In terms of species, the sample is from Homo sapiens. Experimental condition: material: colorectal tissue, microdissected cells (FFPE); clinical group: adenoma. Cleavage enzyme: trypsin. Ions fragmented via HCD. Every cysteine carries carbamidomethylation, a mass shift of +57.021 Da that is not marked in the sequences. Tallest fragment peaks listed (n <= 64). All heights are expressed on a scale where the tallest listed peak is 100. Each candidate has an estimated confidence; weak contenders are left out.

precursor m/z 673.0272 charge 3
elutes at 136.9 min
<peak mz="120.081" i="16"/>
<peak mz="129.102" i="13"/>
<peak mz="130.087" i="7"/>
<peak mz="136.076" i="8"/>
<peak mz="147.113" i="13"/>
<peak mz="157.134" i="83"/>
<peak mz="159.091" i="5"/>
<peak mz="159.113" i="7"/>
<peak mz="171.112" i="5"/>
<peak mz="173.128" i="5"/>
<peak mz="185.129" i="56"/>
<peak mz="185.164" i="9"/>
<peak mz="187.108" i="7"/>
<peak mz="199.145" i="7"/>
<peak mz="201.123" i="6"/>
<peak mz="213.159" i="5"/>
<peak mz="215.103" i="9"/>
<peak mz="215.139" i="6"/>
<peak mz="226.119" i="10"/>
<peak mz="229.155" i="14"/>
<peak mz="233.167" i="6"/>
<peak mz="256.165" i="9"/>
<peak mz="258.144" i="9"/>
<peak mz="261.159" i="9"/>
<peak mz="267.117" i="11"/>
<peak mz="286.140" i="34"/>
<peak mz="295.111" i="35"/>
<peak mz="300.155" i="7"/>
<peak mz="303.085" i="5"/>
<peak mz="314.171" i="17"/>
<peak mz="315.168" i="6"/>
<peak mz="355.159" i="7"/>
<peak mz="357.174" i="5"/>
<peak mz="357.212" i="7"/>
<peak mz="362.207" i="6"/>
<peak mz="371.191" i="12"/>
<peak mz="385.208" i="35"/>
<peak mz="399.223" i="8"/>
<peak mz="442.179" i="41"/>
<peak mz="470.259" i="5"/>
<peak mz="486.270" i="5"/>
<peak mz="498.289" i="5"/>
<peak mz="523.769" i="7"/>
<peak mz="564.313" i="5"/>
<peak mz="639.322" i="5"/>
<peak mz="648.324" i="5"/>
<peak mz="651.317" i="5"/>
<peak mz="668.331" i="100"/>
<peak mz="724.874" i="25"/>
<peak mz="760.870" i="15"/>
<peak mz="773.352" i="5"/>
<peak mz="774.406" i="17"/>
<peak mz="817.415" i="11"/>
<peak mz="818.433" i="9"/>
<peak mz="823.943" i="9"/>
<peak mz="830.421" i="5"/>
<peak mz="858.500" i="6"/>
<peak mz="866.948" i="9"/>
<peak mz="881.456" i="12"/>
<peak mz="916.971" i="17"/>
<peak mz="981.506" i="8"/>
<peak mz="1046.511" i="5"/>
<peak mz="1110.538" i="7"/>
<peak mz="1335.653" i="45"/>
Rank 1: ALADVVIPQEYGISREEK (prob. 99%)
PTMs: none; Chemical formula: C89H145N23O30; Calculated mass: 2016.0528 Da; Share of listed intensity explained: 71%; Backbone bonds with an ion: 11 of 17; From protein: Inositol hexakisphosphate and diphosphoinositol-pentakisphosphate kinase 1 (PPIP5K1, Q6PFW1); Precursor neutral mass: 2016.060 Da; Order not fixed by the main ion series: A1-L2, P8-Q9, G12-I13, S14-E17
Interpreted peaks: [(129.102, "y1-H2O"), (130.087, "y1-NH3"), (136.076, "Imm-Y"), (147.113, "y1"), (157.134, "a2"), (171.112, "int. GI"), (173.128, "int. IS-CO"), (185.129, "b2"), (185.164, "int. VI-CO"), (187.108, "int. DV-CO"), (199.145, "int. VV"), (201.123, "int. IS"), (213.159, "int. VI"), (215.103, "int. DV"), (226.119, "int. PQ"), (256.165, "b3"), (258.144, "y2-H2O"), (286.140, "int. ADV"), (300.155, "int. LAD"), (314.171, "int. DVV"), (355.159, "int. PQE"), (371.191, "b4"), (385.208, "int. ADVV"), (399.223, "int. LADV"), (470.259, "b5"), (486.270, "int. ISRE"), (648.324, "y5"), (668.331, "y11(2+)"), (724.874, "y12(2+)"), (774.406, "y13(2+)"), (818.433, "y7"), (823.943, "y14(2+)"), (881.456, "y15(2+)"), (916.971, "y16(2+)"), (981.506, "y8"), (1110.538, "y9"), (1335.653, "y11")]